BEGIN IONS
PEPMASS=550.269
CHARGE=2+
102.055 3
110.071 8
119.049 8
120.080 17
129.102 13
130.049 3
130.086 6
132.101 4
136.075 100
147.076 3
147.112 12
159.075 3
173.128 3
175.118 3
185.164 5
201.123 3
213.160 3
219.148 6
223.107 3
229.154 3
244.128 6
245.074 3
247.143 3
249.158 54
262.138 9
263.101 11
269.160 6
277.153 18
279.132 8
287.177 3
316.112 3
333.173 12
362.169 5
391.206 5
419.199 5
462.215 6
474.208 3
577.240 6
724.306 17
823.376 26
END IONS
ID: YLVFDEADK
Estimated confidence: 99%
Modified residues: none
Formula: C51H74N10O17
Calculated monoisotopic mass: 1098.5233 Da
Explained intensity: 83%
Residues the ladder does not order: Y1-L2
Peak identities:
- 136.08: immonium Y
- 249.16: a2
- 823.38: y7
- 277.15: b2
- 120.08: immonium F
- 724.31: y6
- 129.10: y1-H2O
- 147.11: y1
- 333.17: y3
- 263.10: int(FD)
- 262.14: y2
- 577.24: y5
- 219.15: int(VF-CO)
- 462.22: y4
- 244.13: y2-H2O
- 130.09: y1-NH3
- 185.16: int(LV-CO)
- 362.17: int(VFD)
- 245.07: int(DE)
- 316.11: int(DEA)
- 102.06: immonium E
- 247.14: int(VF)
- 213.16: int(LV)

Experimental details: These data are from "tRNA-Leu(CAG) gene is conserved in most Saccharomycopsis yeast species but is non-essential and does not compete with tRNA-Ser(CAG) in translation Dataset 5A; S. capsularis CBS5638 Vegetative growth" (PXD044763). Species of origin: Saccharomycopsis capsularis. Recorded for this sample: strain: CBS5638; material: cells; time: 3 days (vegetative growth); medium: YPD agar. enzyme=trypsin. Tandem mass spectra were obtained on Q Exactive. Charge deconvolution was applied to those fragments whose charge was readable.